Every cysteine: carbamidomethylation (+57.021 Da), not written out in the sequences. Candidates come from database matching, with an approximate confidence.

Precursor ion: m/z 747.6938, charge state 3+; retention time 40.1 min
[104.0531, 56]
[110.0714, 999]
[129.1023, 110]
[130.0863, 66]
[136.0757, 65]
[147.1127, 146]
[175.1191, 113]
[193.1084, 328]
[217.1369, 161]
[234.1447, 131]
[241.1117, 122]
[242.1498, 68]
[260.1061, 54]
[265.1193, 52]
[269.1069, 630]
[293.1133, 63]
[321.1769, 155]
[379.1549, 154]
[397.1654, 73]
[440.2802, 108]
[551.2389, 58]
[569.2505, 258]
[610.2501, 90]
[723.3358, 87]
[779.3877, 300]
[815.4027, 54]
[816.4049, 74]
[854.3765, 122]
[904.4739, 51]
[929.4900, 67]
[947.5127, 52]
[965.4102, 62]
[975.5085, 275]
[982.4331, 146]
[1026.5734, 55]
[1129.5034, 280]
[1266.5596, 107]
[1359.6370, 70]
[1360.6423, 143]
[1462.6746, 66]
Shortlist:
1. HMQTAPLPVHFQMLCESSK, confident
Mods: only the fixed ones; Molecular formula: C97H153N27O28S3; Mass error: +2.5 ppm; Protein: Rho GTPase-activating protein 45 (ARHGAP45, Q92619); Location: 514-532; Taxon: Homo sapiens; Measured neutral mass: 2240.060 Da
Fragment assignments: 110.0714 [imm(H)] | 269.1069 [b2] | 779.3877 [b7] | 1129.5034 [y9] | 975.5085 [b9] | 569.2505 [b5] | 321.1769 [y3] | 379.1549 [b3-H2O] | 147.1127 [y1] | 982.4331 [y8] | 234.1447 [y2] | 241.1117 [a2] | 854.3765 [y7] | 129.1023 [y1-H2O] | 1266.5596 [y10] | 610.2501 [y5] | 723.3358 [y6] | 397.1654 [b3] | 130.0863 [y1-NH3] | 1462.6746 [y12] | 965.4102 [y8-NH3] | 551.2389 [b5-H2O] | 104.0531 [imm(M)] | 260.1061 [internal-MQ] | 947.5127 [a9]

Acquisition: Taxonomy: Homo sapiens. Conditions of this sample: clinical group: histologically normal; time: adult; material: platelets; extract: basic reversed-phase peptide fractionation; method: basic reversed-phase fractionation, LTQ Orbitrap Velos; fraction: 01. Peptide fragmentation: HCD.